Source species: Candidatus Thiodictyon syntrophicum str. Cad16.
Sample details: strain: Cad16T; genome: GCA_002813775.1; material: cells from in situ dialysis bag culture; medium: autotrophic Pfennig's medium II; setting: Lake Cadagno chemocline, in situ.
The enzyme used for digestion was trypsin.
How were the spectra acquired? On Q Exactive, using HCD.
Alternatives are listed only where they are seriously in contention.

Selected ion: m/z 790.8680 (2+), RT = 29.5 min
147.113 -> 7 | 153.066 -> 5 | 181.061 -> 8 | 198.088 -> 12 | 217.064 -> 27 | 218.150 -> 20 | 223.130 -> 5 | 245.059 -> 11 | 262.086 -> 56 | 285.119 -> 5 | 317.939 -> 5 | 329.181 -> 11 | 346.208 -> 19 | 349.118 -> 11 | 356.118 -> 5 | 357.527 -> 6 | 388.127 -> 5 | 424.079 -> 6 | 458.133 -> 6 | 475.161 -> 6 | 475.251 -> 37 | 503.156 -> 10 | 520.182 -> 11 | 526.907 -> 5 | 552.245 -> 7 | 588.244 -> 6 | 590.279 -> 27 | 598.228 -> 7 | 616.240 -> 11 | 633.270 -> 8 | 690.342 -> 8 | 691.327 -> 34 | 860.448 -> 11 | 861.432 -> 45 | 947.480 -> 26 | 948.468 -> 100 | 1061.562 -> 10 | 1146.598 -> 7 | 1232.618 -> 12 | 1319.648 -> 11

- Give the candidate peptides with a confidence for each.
  M[Oxidation]NSGNISGLTN[Deamidated]EQAK [99%]

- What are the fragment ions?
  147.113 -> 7 [y1] | 153.066 -> 5 [none] | 181.061 -> 8 [none] | 198.088 -> 12 [b2-CH4SO] | 217.064 -> 27 [none] | 218.150 -> 20 [y2] | 223.130 -> 5 [none] | 245.059 -> 11 [b2-NH3] | 262.086 -> 56 [b2] | 285.119 -> 5 [b3-CH4SO] | 317.939 -> 5 [none] | 329.181 -> 11 [y3-NH3] | 346.208 -> 19 [y3] | 349.118 -> 11 [b3] | 356.118 -> 5 [none] | 357.527 -> 6 [none] | 388.127 -> 5 [b4-H2O] | 424.079 -> 6 [none] | 458.133 -> 6 [none] | 475.161 -> 6 [none] | 475.251 -> 37 [y4] | 503.156 -> 10 [b5-NH3] | 520.182 -> 11 [b5] | 526.907 -> 5 [none] | 552.245 -> 7 [none] | 588.244 -> 6 [none] | 590.279 -> 27 [y5] | 598.228 -> 7 [none] | 616.240 -> 11 [b6-NH3] | 633.270 -> 8 [b6] | 690.342 -> 8 [none] | 691.327 -> 34 [y6] | 860.448 -> 11 [none] | 861.432 -> 45 [y8] | 947.480 -> 26 [none] | 948.468 -> 100 [y9] | 1061.562 -> 10 [none] | 1146.598 -> 7 [none] | 1232.618 -> 12 [y12] | 1319.648 -> 11 [y13]

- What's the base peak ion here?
  m/z 948.468 is labelled y9, which refers to the last 9 residues (SGLTNEQAK), charge 1+.

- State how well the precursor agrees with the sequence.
  Expected m/z 790.8647; deviation +4.2 ppm.